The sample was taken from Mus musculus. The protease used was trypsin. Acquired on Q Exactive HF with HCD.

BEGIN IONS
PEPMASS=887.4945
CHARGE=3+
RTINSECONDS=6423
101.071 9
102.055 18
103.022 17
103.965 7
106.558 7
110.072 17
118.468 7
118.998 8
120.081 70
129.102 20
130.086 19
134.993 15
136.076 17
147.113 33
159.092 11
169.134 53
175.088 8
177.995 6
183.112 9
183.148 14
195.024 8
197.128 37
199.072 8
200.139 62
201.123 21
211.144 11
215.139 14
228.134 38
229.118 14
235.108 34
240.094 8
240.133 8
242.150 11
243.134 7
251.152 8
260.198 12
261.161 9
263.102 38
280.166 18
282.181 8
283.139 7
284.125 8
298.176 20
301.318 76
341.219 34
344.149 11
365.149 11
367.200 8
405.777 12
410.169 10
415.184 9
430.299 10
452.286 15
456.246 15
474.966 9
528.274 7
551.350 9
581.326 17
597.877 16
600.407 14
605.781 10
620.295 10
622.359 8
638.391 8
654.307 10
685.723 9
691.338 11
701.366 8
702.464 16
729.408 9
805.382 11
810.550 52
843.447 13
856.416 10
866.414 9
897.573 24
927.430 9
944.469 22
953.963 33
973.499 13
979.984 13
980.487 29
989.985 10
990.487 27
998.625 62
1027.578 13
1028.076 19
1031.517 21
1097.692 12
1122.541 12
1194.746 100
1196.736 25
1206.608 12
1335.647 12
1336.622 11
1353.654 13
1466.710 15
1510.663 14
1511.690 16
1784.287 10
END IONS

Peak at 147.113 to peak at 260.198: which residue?
Difference 113.085, in line with leucine or isoleucine (L/I) (residue mass 113.084).

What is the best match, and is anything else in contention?
N(+0.98)FFPIAGLEFSELPVTSPLGIAVIK, probability 98%

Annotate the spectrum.
Imm-E = 102.06, Imm-F = 120.08, y(1)-H2O = 129.10, y(1)-NH3 = 130.09, y(1) = 147.11, a(2) = 235.11, int(IAG) = 242.15, y(2) = 260.20, b(2) = 263.10, int(PVT-H2O) = 280.17, int(PIA) = 282.18, int(PVT) = 298.18, int(GIAV) = 341.22, y(8)(2+) = 405.78, b(3) = 410.17, y(4) = 430.30, int(PIAGL) = 452.29, int(PIAGLE) = 581.33, y(12)(2+) = 597.88, y(6) = 600.41, b(6) = 691.34, y(8) = 810.55, b(8)-H2O = 843.45, y(9) = 897.57, b(9) = 990.49, y(10) = 998.63, y(11) = 1097.69, y(12) = 1194.75, b(12)-H2O = 1335.65, b(12)-NH3 = 1336.62, b(12) = 1353.65, b(13) = 1466.71

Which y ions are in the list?
y1, y2, y4, y6, y8, y9, y10, y11 and y12.

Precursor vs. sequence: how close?
Calc. m/z 887.4910, error +3.9 ppm.

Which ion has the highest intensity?
m/z 1194.746, ion y(12), the last 12 residues (PVTSPLGIAVIK), charge 1+.

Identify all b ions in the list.
b2, b3, b6, b9, b12 and b13.